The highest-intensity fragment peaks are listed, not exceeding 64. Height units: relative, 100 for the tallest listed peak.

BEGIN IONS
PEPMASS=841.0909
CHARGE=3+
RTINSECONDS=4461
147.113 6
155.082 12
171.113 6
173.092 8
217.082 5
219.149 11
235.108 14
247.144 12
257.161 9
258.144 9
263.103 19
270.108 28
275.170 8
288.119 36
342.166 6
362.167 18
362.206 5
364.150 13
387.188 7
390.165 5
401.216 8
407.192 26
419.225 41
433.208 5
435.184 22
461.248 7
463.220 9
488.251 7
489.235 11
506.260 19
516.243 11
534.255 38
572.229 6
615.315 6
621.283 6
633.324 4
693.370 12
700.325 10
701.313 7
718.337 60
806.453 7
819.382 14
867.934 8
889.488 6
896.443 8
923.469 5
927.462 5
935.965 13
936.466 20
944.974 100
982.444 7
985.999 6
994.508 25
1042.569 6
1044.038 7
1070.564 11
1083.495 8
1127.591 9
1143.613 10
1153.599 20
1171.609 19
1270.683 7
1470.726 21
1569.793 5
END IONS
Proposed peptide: ATDFVVPGPGRVEITYTPSDGSQK - confident
Modified residues: none
Chemical formula: C111H173N29O38
Calculated monoisotopic mass: 2520.2496 Da
Precursor error: +0.5 ppm
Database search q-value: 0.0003
Protein match: isocitrate dehydrogenase (NADP(+)) (IDH1, A0A9L0TM63)
Residues: 368-391
Order not fixed by the main ion series: A1-T2, P9-I14
Marked peaks: y1 at 147.113, b2-H2O at 155.082, b2 at 173.092, internal-TD at 217.082, internal-FV-CO at 219.149, internal-DF-CO at 235.108, internal-FV at 247.144, y2-H2O at 257.161, y2-NH3 at 258.144, internal-DF at 263.103, b3-H2O at 270.108, y2 at 275.170, b3 at 288.119, y3 at 362.206, internal-TDF at 364.150, y4-H2O at 401.216, a4 at 407.192, y4 at 419.225, b4 at 435.184, internal-TDFV at 463.220, a5 at 506.260, b5-H2O at 516.243, b5 at 534.255, internal-PSDGSQ at 572.229, b6-H2O at 615.315, y6 at 621.283, b6 at 633.324, y7-H2O at 700.325, y7-NH3 at 701.313, y7 at 718.337, y8 at 819.382, y16++ at 867.934, y17++ at 896.443, b10-H2O at 923.469, y18-H2O++ at 935.965, y18-NH3++ at 936.466, y18++ at 944.974, y9 at 982.444, b19-NH3++ at 985.999, b19++ at 994.508, y20++ at 1044.038, y10 at 1083.495

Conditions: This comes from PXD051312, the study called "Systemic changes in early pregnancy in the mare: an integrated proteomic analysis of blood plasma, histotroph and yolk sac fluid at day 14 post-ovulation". Organism(s): Equus caballus. The sample was digested using trypsin. Fragmentation type: HCD.